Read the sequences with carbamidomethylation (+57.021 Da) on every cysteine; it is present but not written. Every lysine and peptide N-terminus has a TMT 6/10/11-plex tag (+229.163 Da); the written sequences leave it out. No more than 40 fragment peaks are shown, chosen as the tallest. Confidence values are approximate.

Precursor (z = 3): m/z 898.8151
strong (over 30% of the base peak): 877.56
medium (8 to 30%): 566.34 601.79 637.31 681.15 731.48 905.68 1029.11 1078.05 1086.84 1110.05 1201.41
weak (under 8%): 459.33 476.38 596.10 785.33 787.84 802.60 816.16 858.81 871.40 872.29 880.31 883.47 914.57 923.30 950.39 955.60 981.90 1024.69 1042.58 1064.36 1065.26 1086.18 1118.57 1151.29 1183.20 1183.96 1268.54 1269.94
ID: VFPPDEIEQVSNKDDM(ox)K
ID confidence: 90%
Chemical formula: C110[13C]12H195N24[15N]3O38S | Calculated monoisotopic mass: 2693.4191 Da | Error: +1.6 ppm | Intensity explained: 20% | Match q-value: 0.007 | From protein: Mitochondrial carrier homolog 1 (MTCH1, Q9NZJ7) | Location: 172-188
Peaks accounted for:
y12^2+ 955.60
y12^3+ 637.31
y15^2+ 1110.05
b2 476.38
b5 785.33
b6 914.57
b14^2+ 1029.11
b15^2+ 1086.84
b15-NH3^2+ or b15-H2O^2+ 1078.05

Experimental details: The material is from Homo sapiens. Experimental condition: run type: fraction series; material: hiPSC-derived pancreatic endocrine cells and adult pancreatic islets (mixed in TMT pool); extract: basic pH reversed-phase peptide fraction. The proteins had been digested by trypsin. Spectra were recorded on Orbitrap Fusion using CID fragmentation. Fragment masses are of low resolution, good to about 0.5 m/z.